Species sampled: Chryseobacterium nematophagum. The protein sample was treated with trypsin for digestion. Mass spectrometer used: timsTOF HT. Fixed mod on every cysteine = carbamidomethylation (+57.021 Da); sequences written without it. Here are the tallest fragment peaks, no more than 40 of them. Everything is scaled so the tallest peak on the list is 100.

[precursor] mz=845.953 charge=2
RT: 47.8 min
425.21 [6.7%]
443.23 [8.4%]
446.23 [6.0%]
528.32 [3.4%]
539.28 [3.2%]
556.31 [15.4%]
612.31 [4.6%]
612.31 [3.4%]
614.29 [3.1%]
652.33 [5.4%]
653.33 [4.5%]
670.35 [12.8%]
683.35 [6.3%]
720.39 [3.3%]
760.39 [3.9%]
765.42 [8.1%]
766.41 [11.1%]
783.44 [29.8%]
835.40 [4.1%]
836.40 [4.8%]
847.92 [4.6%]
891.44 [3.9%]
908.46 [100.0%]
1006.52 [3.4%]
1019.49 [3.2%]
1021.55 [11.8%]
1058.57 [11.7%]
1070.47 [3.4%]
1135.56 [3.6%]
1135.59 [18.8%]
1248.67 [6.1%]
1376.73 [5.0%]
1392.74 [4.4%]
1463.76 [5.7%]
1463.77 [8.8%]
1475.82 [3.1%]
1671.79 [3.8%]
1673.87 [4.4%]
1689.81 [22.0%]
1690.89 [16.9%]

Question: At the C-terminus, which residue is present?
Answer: Lysine [K].

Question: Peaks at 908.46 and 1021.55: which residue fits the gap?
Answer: A residue mass of 113.08, that of leucine or isoleucine (L/I), matches the observed gap of 113.09.

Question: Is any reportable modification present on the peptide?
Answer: No, none to report.

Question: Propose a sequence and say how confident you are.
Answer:
#1 NISQLNIPQAGGGFFK - 99%

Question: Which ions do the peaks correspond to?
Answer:
mz,ion
425.21,b4-H2O
443.23,b4
446.23,y9-NH3²⁺
528.32,a5
539.28,b5-NH3
556.31,b5
612.31,y6
653.33,b6-NH3
670.35,b6
683.35,y7
765.42,b7-H2O
766.41,b7-NH3
783.44,b7
891.44,y9-NH3
908.46,y9
1021.55,y10
1135.59,y11
1248.67,y12
1376.73,y13
1463.76,y14
1690.89,precursor

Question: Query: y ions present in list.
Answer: y6, y7, y9, y10, y11, y12, y13 and y14.

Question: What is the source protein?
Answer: TonB-dependent receptor (D1632_16380, A0A3M7L656), residues 285 to 300 (not unique: other genes encoding it, 1).

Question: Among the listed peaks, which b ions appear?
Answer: b4, b5, b6 and b7.

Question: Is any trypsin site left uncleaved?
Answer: Zero.